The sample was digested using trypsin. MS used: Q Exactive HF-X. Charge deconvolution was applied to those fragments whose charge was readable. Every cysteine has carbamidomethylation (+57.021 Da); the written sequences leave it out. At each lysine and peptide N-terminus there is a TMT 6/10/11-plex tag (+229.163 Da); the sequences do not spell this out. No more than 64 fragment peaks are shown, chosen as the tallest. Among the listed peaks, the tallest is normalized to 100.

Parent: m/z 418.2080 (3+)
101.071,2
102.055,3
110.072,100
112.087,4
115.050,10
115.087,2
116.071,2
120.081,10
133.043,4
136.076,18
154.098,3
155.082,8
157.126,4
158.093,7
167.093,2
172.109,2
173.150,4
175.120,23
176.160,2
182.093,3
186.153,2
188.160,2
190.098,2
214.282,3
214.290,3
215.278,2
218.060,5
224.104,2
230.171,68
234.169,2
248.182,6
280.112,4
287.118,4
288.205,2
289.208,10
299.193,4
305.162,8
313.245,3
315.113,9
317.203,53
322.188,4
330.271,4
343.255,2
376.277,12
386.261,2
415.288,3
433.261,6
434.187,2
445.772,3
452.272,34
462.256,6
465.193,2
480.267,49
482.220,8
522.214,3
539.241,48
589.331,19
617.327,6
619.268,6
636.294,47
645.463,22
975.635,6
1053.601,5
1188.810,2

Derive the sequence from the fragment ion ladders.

The precursor at m/z 418.2080 with charge 3+ has a neutral mass of 1251.602 Da.

Starting from water plus a proton (19.018), the y series reads from the C-terminus:
y1 175.120: +156.102 = R
y2 322.188: +147.068 = F
y3 482.220: +160.032 = C(+57.02)
y4 539.241: +57.021 = G
y5 636.294: +97.053 = P
Gap from the last y ion to MH+: 616.32 = an unread stretch

Take a proton (1.007) as the start and read the b series from the N-terminus:
b1 317.203: +316.196 = S with the terminal +229.16
b2 480.267: +163.064 = Y
b3 617.327: +137.060 = H

For the matched peptide, SYHPGCFR, the calculated mass is 1251.602 Da.

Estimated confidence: confident
Assignments: 175.120 y1 +R | 322.188 y2 +F | 482.220 y3 +C | 539.241 y4 +G | 636.294 y5 +P | 317.203 b1 +S | 480.267 b2 +Y | 617.327 b3 +H | 158.093 y1-NH3 | 305.162 y2-NH3 | 465.193 y3-NH3 | 522.214 y4-NH3 | 619.268 y5-NH3 | 462.256 b2-H2O | 289.208 a1 | 452.272 a2 | 589.331 a3 | 155.082 internal PG | 218.060 internal GC | 315.113 internal PGC | 110.072 Imm-H | 112.087 Imm-R-NH3 | 120.081 Imm-F | 133.043 Imm-C(cam) | 136.076 Imm-Y | 230.171 cleaved tag